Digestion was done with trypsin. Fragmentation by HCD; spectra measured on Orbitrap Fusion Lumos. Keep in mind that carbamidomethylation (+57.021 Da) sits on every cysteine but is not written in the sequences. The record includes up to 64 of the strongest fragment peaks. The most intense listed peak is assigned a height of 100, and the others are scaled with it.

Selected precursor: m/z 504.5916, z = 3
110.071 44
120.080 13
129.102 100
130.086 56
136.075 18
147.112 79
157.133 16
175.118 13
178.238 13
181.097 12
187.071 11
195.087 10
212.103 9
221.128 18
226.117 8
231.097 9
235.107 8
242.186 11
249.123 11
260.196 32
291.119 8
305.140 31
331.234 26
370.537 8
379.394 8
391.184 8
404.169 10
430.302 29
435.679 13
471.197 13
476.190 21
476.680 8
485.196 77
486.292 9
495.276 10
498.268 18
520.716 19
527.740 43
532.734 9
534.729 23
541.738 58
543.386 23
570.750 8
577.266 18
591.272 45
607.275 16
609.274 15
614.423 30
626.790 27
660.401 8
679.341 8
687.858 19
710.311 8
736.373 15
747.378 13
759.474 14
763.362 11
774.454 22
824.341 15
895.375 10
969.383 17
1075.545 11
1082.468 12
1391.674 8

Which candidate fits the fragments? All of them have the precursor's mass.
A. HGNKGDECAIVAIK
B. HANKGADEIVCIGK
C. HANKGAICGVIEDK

A fits best. b and y ions that find a matching peak: 18 for A, 2 for B and 3 for C.

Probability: 0.99
Interpreted peaks: y1+ at 147.11; y2+ at 260.20; y3+ at 331.23; y4+ at 430.30; y5+ at 543.39; y6+ at 614.42; y7+ at 774.45; y10+ at 1075.55; y13++ at 687.86; b2+ at 195.09; b6+ at 609.27; b6++ at 305.14; b9+ at 969.38; b9++ at 485.20; b10+ at 1082.47; b10++ at 541.74; b11++ at 591.27; b12++ at 626.79; y1-H2O+ at 129.10; y1-NH3+ at 130.09; y2-H2O+ at 242.19; y13-NH3++ at 679.34; b3-H2O+ at 291.12; b9-H2O++ at 476.19; b9-NH3++ at 476.68; b10-H2O++ at 532.73; immonium H at 110.07